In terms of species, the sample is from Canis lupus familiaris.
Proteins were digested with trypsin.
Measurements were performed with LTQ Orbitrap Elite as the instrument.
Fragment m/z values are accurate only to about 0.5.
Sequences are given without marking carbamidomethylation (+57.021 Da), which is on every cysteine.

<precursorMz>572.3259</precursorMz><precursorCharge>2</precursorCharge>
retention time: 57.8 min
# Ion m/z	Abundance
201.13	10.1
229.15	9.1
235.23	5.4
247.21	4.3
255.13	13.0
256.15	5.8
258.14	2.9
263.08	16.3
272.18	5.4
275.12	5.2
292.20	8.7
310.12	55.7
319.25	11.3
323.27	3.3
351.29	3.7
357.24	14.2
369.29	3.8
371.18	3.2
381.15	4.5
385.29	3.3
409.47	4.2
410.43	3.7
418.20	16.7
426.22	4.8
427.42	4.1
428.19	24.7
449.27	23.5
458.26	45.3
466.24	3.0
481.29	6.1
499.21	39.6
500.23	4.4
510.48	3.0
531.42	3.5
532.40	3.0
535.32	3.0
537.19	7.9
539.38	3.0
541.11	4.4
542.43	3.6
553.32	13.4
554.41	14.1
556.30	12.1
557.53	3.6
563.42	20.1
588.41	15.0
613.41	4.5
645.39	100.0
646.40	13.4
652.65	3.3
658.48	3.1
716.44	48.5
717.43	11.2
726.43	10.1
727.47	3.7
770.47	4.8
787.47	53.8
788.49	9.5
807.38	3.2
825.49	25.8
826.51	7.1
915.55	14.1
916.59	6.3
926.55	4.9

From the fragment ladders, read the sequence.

Precursor at m/z 572.3259 and 2+, hence neutral mass 1142.637 Da.

Reading from the C-terminal end, the y series starts at water plus a proton (19.018):
y? 319.25: +300.23 = a gap consistent with H + Y, or N + W
y? 418.20: +98.95 = V
y? 531.42: +113.22 = L/I
y? 588.41: +56.99 = G
y? 645.39: +56.98 = G
y? 716.44: +71.05 = A
y? 787.47: +71.03 = A
y? 915.55: +128.08 = K/Q
Mass difference, last y ion to MH+: 228.09 = a gap consistent with D + L/I, or E + V, or M + P, or N + N

In the b series, reading runs from the N-terminus and begins at a proton (1.007):
b2 229.15: +228.14 = a gap consistent with D + L/I, or E + V, or M + P, or N + N
b3 357.24: +128.09 = K/Q
b4 428.19: +70.95 = A
b5 499.21: +71.02 = A
b6 556.30: +57.09 = G
b7 613.41: +57.11 = G
b8 726.43: +113.02 = L/I
b9 825.49: +99.06 = V
b10 926.55: +101.06 = T
Last b ion to whole peptide (MH+, less water): 199.08 = a gap consistent with A + K/Q

Together the steps give (228.14 Da)(K/Q)AAGGLVT(199.08 Da), with each open stretch written as its mass. L is written for L/I.

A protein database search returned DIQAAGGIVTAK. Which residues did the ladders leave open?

DI weighs 228.111, for the gap of 228.14.
AK weighs 199.132, for the gap of 199.08.
The peptide's calculated mass is 1142.630 Da.

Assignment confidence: 0.90
Peak labels: {"201.13": "a2 or y2-NH3", "229.15": "b2", "319.25": "y3", "323.27": "y7++", "357.24": "b3", "418.20": "y4", "428.19": "b4", "449.27": "y10-H2O++", "458.26": "y10++", "481.29": "b5-H2O", "499.21": "b5", "500.23": "b5 M+1", "531.42": "y5", "556.30": "b6", "563.42": "precursor-H2O++", "588.41": "y6", "613.41": "b7", "645.39": "y7", "646.40": "y7 M+1", "716.44": "y8", "717.43": "y8 M+1", "726.43": "b8", "727.47": "b8 M+1", "770.47": "y9-NH3", "787.47": "y9", "788.49": "y9 M+1", "807.38": "b9-H2O", "825.49": "b9", "826.51": "b9 M+1", "915.55": "y10", "916.59": "y10 M+1", "926.55": "b10"}